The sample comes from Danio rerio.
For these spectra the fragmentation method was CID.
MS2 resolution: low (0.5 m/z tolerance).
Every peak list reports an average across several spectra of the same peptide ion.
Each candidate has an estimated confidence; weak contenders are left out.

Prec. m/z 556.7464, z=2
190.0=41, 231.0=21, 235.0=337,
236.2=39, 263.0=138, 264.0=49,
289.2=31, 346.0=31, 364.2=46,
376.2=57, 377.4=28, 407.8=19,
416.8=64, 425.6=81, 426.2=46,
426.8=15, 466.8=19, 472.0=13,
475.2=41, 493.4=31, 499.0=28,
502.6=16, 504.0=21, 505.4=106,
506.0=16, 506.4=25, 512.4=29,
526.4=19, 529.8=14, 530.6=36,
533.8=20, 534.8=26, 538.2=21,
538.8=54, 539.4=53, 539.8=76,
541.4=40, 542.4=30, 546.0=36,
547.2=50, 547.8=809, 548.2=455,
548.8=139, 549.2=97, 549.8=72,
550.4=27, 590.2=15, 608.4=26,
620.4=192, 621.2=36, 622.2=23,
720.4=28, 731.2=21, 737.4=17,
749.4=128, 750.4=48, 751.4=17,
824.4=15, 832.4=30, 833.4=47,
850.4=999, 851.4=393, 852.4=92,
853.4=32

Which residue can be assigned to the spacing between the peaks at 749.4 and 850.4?
Measured gap 101.0 versus residue mass 101.0: a match to threonine (T).

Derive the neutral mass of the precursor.
Result 1111.478 Da; calc: (m/z − 1.00728) × 2.

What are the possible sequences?
YVTEDESNR
Estimated probability: 0.99

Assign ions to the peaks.
289.2: y2+ | 376.2: y3+ | 505.4: y4+ | 620.4: y5+ | 749.4: y6+ | 850.4: y7+ | 425.6: y7++ | 263.0: b2+ | 364.2: b3+ | 493.4: b4+ | 608.4: b5+ | 824.4: b7+ | 832.4: y7-H2O+ | 833.4: y7-NH3+ | 235.0: a2+ | 547.8: p-H2O++ | 750.4: y6+ isotope | 851.4: y7+ isotope